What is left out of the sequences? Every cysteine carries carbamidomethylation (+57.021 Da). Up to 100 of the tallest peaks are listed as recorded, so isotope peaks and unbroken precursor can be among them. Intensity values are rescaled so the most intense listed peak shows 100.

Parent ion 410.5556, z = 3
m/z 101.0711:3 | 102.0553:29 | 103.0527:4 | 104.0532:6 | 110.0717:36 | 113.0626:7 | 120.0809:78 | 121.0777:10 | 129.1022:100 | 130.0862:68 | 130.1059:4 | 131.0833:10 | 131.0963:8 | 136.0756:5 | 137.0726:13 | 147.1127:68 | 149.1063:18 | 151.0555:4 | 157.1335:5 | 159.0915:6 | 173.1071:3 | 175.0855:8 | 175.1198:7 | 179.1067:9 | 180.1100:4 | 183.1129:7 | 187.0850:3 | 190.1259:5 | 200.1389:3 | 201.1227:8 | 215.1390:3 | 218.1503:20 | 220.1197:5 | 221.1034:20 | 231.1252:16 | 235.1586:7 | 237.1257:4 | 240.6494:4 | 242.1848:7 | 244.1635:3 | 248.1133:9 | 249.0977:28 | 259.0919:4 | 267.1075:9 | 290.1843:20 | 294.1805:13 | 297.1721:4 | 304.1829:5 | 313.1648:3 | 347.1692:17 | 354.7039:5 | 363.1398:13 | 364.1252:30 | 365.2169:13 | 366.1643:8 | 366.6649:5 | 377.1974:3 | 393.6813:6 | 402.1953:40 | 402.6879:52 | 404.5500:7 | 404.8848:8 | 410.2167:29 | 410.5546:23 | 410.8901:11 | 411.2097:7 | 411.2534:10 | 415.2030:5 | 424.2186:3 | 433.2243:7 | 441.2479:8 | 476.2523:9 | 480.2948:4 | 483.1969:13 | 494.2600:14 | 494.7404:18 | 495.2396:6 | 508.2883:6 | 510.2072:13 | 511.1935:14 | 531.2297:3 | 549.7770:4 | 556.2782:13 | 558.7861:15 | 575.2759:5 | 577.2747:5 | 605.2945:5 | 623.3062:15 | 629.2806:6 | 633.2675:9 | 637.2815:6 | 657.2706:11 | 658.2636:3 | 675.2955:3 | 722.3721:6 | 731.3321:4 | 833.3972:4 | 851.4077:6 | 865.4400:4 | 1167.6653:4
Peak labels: 147.11 is y1 +K, 218.15 is y2 +A, 365.22 is y3 +F, 183.11 is y3++, 494.26 is y4 +E, 623.31 is y5 +E, 722.37 is y6 +V, 851.41 is y7 +E, 494.74 is y8++ +H, 558.79 is y9++ +K, 242.18 is b2 +LK, 190.13 is b3++ +H, 508.29 is b4 +E, 304.18 is b5++ +V, 865.44 is b7 +EE, 433.22 is b7++, 129.10 is y1-H2O, 130.09 is y1-NH3, 200.14 is y2-H2O, 201.12 is y2-NH3, 476.25 is y4-H2O, 605.29 is y5-H2O, 833.40 is y7-H2O, 549.78 is y9-H2O++, 424.22 is b7-H2O++, 480.29 is a4, 404.55 is prec-H2O+++, 404.88 is prec-NH3+++, 410.55 is prec+++, 102.06 is Imm-E, 110.07 is Imm-H, 120.08 is Imm-F, 130.11 is y1-H2O isotope, 410.89 is prec+++ isotope, 495.24 is y8++ isotope
Sequence: LKHEVEEFAK - firm
Elemental formula: C56H88N14O17
Monoisotopic mass: 1228.6452 Da
Mass error: -0.2 ppm
Share of listed intensity explained: 50%
Cleavages seen: 9 of 9
From protein: Serine hydroxymethyltransferase (LOC112289599, A0A2K1L9Z2)
Protein's organism: Physcomitrium patens
Observed mass: 1228.645 Da
Residues the ladder does not order: none

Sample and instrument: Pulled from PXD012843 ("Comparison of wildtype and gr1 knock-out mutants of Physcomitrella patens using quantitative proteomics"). Sample organism: Physcomitrium patens. Sample conditions: material: protonema; treatment: high light; time: 1 h; mixed genotypes: wild type background (plastid roGFP2 sensor line) and gr1 knockout. Enzyme: trypsin. MS instrument: Q Exactive | fragmentation: HCD.